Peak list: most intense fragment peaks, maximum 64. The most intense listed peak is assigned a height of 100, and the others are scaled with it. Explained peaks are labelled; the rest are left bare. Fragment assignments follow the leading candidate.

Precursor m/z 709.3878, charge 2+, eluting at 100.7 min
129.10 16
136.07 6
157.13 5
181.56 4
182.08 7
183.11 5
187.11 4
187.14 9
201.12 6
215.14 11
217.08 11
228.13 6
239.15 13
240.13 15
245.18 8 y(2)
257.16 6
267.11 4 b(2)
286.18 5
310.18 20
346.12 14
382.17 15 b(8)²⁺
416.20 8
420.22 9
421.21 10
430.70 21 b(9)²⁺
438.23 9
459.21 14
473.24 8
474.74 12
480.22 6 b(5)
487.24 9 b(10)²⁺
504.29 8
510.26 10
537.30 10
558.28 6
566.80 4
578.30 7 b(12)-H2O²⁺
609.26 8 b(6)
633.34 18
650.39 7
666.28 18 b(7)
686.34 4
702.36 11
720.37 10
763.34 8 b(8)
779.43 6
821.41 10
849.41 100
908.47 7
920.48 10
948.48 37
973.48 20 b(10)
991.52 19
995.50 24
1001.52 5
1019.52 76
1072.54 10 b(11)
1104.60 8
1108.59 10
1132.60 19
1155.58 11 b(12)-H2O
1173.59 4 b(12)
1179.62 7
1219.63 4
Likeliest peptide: EHAAAEGPPIVTLL
Conf.: 98%
Mods: none
Theoretical neutral mass: 1416.7613 Da
Error: -0.2 ppm
Share of listed intensity explained: 18%
Bond coverage: 9 of 13
Protein match: Carnitine O-acetyltransferase (CRAT, P43155)
Location: 342-355
Precursor neutral mass: 1416.761 Da
Probably mixed in: RAYLESEVAISEELVQKY, charge 3, m/z 709.70; its peaks: y(1) 182.08, y(2) 310.18, y(3) 438.23, b(4) 504.29, y(4) 537.30, b(5) 633.34, y(5) 650.39, b(6) 720.37, y(6) 779.43, b(7) 849.41, y(7) 908.47, b(8) 948.48, y(8) 995.50, b(9) 1019.52, y(9) 1108.59, b(10) 1132.60, y(10) 1179.62, b(11) 1219.63

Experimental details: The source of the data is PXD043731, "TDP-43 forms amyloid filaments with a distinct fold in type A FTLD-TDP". Taxonomy: Homo sapiens. The peptides result from digestion with chymotrypsin. Instrument = Orbitrap Eclipse; fragmentation = HCD.